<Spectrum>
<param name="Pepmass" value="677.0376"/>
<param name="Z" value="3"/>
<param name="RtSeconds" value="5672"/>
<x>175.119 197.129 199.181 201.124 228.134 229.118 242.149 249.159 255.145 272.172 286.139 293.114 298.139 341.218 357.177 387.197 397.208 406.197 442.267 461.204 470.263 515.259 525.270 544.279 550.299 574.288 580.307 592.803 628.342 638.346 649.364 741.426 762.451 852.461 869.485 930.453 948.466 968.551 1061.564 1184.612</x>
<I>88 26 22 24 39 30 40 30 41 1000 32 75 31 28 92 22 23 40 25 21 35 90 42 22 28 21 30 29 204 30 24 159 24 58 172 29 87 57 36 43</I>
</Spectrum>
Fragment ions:
y(1) +R	175.119
y(2) +P	272.172
y(3) +D	387.197
y(4) +Q	515.259
y(5) +I	628.342
y(6) +L	741.426
y(7) +Q	869.485
y(8) +V	968.551
b(3) +AGI	242.149
b(4) +D	357.177
b(5) +L	470.263
b(9)	948.466
b(10) +L	1061.564
y(2)-NH3	255.145
y(7)-NH3	852.461
b(7)-H2O	638.346
b(9)-H2O	930.453
a(5)	442.267
int(LS)	201.124
int(VQ)	228.134
int(ID)	229.118
int(GID)	286.139
int(YE)	293.114
int(LVQ)	341.218
int(YEL)	406.197
First choice: AGIDLSVYELVQLIQDPR 0.50; AGIDLSVYELVQIIQDPR 0.50

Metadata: Digestion of the proteins employed trypsin. The technique used to fragment the peptides was HCD.